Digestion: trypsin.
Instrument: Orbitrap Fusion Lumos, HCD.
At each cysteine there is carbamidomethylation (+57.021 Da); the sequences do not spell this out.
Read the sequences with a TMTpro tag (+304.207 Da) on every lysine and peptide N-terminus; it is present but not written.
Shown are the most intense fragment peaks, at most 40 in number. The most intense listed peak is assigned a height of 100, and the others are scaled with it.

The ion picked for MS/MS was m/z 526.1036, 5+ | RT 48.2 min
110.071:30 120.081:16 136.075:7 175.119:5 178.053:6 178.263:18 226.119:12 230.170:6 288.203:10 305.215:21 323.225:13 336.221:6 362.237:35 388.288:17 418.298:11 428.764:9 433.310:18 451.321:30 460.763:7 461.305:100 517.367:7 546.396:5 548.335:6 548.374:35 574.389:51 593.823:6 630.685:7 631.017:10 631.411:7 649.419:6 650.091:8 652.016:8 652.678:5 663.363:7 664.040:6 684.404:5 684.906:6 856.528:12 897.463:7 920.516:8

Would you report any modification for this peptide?
Yes, namely oxidation on M13.

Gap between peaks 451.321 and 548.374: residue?
Gap of 97.053 observed, consistent with residue mass 97.053 for proline (P).

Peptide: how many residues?
Residue count: 15.

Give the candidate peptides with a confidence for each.
GVIVDKDFSHPQM[Oxidation]PK
Conf.: 0.99

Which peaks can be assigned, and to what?
110.071 [imm. H], 120.081 [imm. F], 226.119 [int PQ], 305.215 [whole tag], 362.237 [b1], 428.764 [y5-CH4SO(2+)], 433.310 [a2], 451.321 [y1], 460.763 [y5(2+)], 461.305 [b2], 546.396 [a3], 548.335 [int DK], 548.374 [y2], 574.389 [b3], 631.411 [y3-CH4SO], 652.016 [y11(3+)], 663.363 [int DKD], 856.528 [y5-CH4SO], 920.516 [y5]

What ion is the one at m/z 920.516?
Ion y5 is the peak at m/z 920.516: the last 5 residues (PQMPK), charge 1+.

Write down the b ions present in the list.
b1, b2 and b3.

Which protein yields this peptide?
T-complex protein 1 subunit epsilon (Cct5, P80316), residues 227 to 241.

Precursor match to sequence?
Referenced to the computed m/z of 526.1027, the error is +1.7 ppm.